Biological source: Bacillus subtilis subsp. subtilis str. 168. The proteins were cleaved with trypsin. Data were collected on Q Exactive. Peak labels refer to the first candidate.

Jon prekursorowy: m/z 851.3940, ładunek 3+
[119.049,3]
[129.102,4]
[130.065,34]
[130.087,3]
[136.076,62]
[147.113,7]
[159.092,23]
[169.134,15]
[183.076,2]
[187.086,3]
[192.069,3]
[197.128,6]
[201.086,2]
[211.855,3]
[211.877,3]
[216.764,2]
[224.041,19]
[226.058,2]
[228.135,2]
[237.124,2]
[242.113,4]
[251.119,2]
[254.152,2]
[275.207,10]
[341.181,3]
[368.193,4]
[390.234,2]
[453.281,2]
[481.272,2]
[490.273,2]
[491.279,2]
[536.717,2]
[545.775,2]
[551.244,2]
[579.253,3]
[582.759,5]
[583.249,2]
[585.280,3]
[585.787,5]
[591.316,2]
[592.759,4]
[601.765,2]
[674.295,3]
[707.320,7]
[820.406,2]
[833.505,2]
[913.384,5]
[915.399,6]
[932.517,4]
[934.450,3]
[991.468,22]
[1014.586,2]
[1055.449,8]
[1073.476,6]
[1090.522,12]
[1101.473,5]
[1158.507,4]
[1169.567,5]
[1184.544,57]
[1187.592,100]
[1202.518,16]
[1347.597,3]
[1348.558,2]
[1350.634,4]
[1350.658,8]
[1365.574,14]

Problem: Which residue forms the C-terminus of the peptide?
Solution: Lysine, written K.

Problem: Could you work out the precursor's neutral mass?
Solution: The value is 2551.160 Da, the product of (m/z − 1.00728) and 3.

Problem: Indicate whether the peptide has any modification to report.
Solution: None.

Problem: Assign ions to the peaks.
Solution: 147.113 is y1 | 275.207 is y2 | 390.234 is y3 | 707.320 is y6 | 820.406 is y7 | 934.450 is y8 | 991.468 is y9 | 1090.522 is y10 | 545.775 is y10 2+ | 1187.592 is y11 | 1350.658 is y12 | 228.135 is b2 | 585.280 is b5 | 915.399 is b9 | 1101.473 is b10 | 551.244 is b10 2+ | 1202.518 is b11 | 601.765 is b11 2+ | 1365.574 is b12 | 129.102 is y1-H2O | 130.087 is y1-NH3 | 1169.567 is y11-H2O | 585.787 is y11-NH3 2+ | 592.759 is b11-H2O 2+ | 1347.597 is b12-H2O | 1348.558 is b12-NH3 | 674.295 is b12-H2O 2+ | 1073.476 is b20-NH3 2+ | 169.134 is int(PV-CO) | 197.128 is int(PV) | 254.152 is int(PVG) | 368.193 is int(PVGN) | 136.076 is immonium Y | 159.092 is immonium W

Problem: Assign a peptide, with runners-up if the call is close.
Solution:
1. LNGYHGDSAWTYPVGNISDDDKK, 0.99